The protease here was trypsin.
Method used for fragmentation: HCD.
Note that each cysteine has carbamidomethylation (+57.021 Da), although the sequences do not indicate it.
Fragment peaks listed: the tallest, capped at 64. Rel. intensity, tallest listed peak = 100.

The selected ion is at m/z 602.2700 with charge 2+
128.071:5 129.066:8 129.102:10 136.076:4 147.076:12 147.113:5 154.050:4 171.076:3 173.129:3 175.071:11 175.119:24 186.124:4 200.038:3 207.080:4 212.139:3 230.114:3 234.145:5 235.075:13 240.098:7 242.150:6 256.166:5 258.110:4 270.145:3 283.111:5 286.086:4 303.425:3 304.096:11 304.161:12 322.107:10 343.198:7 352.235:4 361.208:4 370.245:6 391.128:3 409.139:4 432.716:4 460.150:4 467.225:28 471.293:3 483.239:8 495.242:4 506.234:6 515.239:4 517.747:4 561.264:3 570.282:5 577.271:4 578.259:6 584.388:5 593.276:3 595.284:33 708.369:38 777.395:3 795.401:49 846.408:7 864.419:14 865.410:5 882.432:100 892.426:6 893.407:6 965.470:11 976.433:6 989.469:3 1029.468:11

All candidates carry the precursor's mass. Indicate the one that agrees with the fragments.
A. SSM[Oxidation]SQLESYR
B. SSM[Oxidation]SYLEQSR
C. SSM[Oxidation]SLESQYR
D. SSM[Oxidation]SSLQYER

It is D, SSM[Oxidation]SSLQYER. Matched b and y ions per candidate: 8 for A, 8 for B, 8 for C and 12 for D.

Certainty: very strong, 99%
Fragment matches:
136.076,imm. Y
147.076,a2
175.071,b2
175.119,y1
207.080,int SM[Oxidation]-CO
235.075,int SM[Oxidation]
242.150,int LQ
258.110,b3-CH4SO
304.096,b3-H2O
304.161,y2
322.107,b3
391.128,b4-H2O
409.139,b4
432.716,y7-H2O(2+)
467.225,y3
483.239,y8-CH4SO(2+)
506.234,y8-H2O(2+)
515.239,y8(2+)
577.271,y4-H2O
578.259,y4-NH3
595.284,y4
708.369,y5
777.395,y6-H2O
795.401,y6
864.419,y7-H2O
865.410,y7-NH3
882.432,y7
965.470,y8-CH4SO
1029.468,y8